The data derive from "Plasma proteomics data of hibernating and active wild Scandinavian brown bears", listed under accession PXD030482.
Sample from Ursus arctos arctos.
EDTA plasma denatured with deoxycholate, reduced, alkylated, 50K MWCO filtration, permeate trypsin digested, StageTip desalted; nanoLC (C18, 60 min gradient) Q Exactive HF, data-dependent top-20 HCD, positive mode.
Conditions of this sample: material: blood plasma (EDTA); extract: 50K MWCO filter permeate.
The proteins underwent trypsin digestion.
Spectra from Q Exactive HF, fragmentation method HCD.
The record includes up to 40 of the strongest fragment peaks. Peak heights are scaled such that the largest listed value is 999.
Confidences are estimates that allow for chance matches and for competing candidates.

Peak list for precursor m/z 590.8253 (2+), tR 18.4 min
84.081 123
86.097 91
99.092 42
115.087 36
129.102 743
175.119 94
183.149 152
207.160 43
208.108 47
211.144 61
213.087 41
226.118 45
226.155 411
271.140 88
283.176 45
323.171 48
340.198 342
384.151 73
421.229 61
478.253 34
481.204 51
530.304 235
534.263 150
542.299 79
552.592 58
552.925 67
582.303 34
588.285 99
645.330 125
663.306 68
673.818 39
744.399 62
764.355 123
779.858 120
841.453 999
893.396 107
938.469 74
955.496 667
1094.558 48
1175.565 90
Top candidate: PKNPVDQVQR - secure
Modifications: none | Formula: C50H85N17O16 | Error: +0.0 ppm | Intensity explained: 57% | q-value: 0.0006 | Measured neutral mass: 1179.636 Da | Residues whose order the peaks leave open: Q7-Q9
Interpreted peaks:
84.081 123 immonium K-NH3
86.097 91 n/a
99.092 42 n/a
115.087 36 n/a
129.102 743 n/a
175.119 94 y1
183.149 152 n/a
207.160 43 n/a
208.108 47 n/a
211.144 61 n/a
213.087 41 n/a
226.118 45 n/a
226.155 411 b2
271.140 88 n/a
283.176 45 n/a
323.171 48 y5++
340.198 342 b3
384.151 73 n/a
421.229 61 y7++
478.253 34 y8++
481.204 51 n/a
530.304 235 y4
534.263 150 n/a
542.299 79 y9++
552.592 58 n/a
552.925 67 n/a
582.303 34 n/a
588.285 99 n/a
645.330 125 y5
663.306 68 n/a
673.818 39 n/a
744.399 62 y6
764.355 123 n/a
779.858 120 n/a
841.453 999 y7
893.396 107 n/a
938.469 74 y8-NH3
955.496 667 y8
1094.558 48 n/a
1175.565 90 n/a